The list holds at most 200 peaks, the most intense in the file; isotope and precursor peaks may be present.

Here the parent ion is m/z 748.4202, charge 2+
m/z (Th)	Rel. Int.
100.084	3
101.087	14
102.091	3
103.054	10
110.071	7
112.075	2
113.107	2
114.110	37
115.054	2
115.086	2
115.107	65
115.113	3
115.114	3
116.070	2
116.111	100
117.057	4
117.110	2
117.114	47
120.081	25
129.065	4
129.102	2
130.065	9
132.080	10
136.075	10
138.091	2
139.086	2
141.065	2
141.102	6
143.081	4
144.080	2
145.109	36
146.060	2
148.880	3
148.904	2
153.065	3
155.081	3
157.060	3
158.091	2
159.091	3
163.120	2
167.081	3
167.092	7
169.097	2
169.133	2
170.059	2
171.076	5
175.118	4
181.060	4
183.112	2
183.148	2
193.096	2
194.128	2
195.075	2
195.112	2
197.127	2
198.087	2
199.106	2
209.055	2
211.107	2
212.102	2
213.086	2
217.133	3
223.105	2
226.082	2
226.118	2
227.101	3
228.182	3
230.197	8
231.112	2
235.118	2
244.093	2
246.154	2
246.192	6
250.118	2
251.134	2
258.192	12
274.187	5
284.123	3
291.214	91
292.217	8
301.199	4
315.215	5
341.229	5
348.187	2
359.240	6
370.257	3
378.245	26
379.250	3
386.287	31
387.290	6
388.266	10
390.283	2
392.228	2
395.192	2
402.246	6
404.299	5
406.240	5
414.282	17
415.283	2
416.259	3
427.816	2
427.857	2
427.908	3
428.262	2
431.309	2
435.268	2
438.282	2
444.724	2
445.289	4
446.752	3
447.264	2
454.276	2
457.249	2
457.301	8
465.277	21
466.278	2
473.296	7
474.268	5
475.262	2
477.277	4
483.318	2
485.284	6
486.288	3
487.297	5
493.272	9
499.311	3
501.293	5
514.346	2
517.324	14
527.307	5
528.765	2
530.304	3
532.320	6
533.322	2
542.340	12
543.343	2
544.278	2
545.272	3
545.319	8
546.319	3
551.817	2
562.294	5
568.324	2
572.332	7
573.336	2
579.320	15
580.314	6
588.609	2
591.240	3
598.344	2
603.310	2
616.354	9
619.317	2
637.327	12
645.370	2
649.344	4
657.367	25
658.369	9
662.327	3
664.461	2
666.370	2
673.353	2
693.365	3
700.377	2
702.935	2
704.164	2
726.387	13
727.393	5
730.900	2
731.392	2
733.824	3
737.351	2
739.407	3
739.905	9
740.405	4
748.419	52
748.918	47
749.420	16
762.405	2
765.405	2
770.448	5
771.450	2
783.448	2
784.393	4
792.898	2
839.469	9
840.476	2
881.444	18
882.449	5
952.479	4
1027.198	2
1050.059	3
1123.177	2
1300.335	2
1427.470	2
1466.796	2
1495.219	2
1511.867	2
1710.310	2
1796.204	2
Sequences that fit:
1. (itraq4)-LGVQDLFNSSK(itraq4) | 99%
Modified residues: an iTRAQ 4-plex tag on the N-terminus and an iTRAQ 4-plex tag on K11 | Chemical formula: C61[13C]6H110N16[15N]2O20 | Calculated mass: 1494.8286 Da | Precursor mass error: -1.8 ppm | Explained intensity: 59% | Cleavages seen: 10 of 10 | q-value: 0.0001 | Protein: Leukocyte elastase inhibitor (SERPINB1, P30740) | Residues the ladder does not order: none
Annotated peaks: 114.110 tag reporter, 115.107 tag reporter, 115.113 tag reporter, 115.114 tag reporter, 116.111 tag reporter, 117.110 tag reporter, 117.114 tag reporter, 120.081 imm. F, 145.109 intact tag, 230.197 a1, 244.093 QD internal, 258.192 b1, 274.187 y1-NH3, 291.214 y1, 292.217 y1+i, 315.215 b2, 378.245 y2, 379.250 y2+i, 386.287 a3, 387.290 a3+i, 414.282 b3, 415.283 b3+i, 447.264 y3-H2O, 465.277 y3, 466.278 y3+i, 514.346 a4, 542.340 b4, 543.343 b4+i, 562.294 y4-NH3, 579.320 y4, 657.367 b5, 658.369 b5+i, 726.387 y5, 727.393 y5+i, 739.407 precursor-H2O²⁺, 739.905 precursor-NH3²⁺, 740.405 precursor-NH3²⁺+i, 748.419 precursor²⁺, 748.918 precursor²⁺+i, 749.420 precursor²⁺+2i, 770.448 b6, 771.450 b6+i, 839.469 y6, 840.476 y6+i

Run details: The sample was prepared from Homo sapiens. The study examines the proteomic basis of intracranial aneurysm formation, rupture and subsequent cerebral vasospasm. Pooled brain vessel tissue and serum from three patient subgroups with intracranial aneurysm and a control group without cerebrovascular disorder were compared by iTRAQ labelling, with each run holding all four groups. Sample conditions: material: brain vessel tissue; groups in itraq mix: control and three intracranial aneurysm subgroups (pooled). The digestion used trypsin. Instrument: LTQ Orbitrap (fragmentation by HCD).